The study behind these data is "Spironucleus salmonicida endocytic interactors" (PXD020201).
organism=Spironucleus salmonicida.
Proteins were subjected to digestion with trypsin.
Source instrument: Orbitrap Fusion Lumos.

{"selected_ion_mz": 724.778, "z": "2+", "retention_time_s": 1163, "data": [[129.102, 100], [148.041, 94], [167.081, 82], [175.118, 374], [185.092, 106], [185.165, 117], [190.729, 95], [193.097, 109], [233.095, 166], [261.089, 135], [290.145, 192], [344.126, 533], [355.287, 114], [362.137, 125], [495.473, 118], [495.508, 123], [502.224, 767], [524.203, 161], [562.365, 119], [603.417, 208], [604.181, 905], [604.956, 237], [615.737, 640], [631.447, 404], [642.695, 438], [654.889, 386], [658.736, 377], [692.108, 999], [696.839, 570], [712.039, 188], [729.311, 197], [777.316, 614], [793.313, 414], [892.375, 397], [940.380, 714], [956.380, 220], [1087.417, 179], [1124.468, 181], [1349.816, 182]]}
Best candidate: EMTM[Oxidation]YGSMPDDR
How sure: more likely than not
Other candidates: EMTMYGSM[Oxidation]PDDR, less likely
Positional isomers that this scan does not fully resolve.
Protein: Dynamin (SS50377_14011, V6LP58)
Residues: 323-334
Interpreted peaks for the first candidate:
502.224 y4
940.380 y8
777.316 y7
344.126 b3-H2O
175.118 y1
290.145 y2
1124.468 y10-CH4SO
1087.417 y9
233.095 a2
261.089 b2
362.137 b3